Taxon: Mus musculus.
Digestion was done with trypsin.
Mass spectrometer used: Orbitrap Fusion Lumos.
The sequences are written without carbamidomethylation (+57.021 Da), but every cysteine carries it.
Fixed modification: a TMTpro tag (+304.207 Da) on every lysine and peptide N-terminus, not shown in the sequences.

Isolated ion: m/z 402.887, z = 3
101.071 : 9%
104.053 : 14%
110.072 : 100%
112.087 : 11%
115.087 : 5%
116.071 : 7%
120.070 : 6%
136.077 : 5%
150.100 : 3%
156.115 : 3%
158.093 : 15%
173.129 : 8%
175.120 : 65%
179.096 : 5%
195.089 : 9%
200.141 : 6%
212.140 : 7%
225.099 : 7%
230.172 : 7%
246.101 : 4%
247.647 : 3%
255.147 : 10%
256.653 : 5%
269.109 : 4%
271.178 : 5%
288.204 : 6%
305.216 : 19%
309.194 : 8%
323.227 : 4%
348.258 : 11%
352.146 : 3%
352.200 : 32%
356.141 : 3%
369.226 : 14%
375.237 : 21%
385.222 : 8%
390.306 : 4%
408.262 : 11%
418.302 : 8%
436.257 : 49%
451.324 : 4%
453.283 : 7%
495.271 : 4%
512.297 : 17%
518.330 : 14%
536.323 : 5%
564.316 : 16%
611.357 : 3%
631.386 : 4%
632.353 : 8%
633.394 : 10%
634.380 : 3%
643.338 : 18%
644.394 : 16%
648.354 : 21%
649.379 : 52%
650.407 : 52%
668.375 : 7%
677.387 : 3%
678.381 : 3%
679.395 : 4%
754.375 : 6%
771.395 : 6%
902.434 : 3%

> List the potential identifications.
MQMHSLR
ID confidence: 0.99

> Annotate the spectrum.
y(1) 175.12, y(2) 288.20, y(3) 375.24, y(4) 512.30, y(4)++ 256.65, y(5) 643.34, y(6) 771.40, b(1) 436.26, b(2) 564.32, y(1)-NH3 158.09, y(2)-NH3 271.18, y(4)-NH3 495.27, y(4)-H2O++ 247.65, y(6)-NH3 754.38, a(1) 408.26, a(2) 536.32, HS internal 225.10, MH internal 269.11, MHS internal 356.14, immonium Q 101.07, immonium M 104.05, immonium H 110.07, immonium R-NH3 112.09, tag ion 305.22

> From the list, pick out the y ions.
y1, y2, y3, y4, y5 and y6.

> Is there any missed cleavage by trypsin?
It has none.